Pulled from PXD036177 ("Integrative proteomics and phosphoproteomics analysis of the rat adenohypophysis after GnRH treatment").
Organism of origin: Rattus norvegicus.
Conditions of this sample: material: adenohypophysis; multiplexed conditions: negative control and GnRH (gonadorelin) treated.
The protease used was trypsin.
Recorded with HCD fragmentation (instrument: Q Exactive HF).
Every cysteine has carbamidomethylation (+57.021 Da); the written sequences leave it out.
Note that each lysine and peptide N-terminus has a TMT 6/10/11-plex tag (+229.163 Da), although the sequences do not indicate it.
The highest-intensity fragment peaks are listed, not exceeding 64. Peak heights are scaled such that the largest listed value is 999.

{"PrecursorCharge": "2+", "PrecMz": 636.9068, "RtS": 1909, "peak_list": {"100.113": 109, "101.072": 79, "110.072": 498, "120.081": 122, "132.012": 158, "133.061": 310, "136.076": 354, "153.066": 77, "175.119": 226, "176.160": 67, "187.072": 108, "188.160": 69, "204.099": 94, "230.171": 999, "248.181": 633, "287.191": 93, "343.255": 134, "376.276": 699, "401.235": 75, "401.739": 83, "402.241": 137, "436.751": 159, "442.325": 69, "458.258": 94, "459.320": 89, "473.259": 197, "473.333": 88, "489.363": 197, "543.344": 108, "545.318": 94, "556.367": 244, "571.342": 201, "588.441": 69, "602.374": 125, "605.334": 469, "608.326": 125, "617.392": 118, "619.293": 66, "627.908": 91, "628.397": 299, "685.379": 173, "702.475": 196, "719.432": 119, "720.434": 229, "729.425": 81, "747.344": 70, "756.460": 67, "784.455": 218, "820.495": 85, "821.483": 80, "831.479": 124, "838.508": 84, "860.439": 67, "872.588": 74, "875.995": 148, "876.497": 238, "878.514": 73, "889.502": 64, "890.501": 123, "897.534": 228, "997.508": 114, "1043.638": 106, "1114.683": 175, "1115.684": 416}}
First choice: GNGINVIK (more likely than not, 80%); alternatively GNGINVLK (less likely, 20%)
The sequence fits with Ile and with Leu.
Neutral mass: 1271.799 Da
Fragment ions (best match): 376.276 [y1]; 489.363 [y2]; 702.475 [y4]; 872.588 [y6]; 287.191 [b1]; 401.235 [b2]; 458.258 [b3]; 571.342 [b4]; 685.379 [b5]; 784.455 [b6]; 897.534 [b7]; 543.344 [a4]; 756.460 [a6]; 627.908 [parent-H2O++]; 628.397 [parent-NH3++]; 230.171 [whole tag]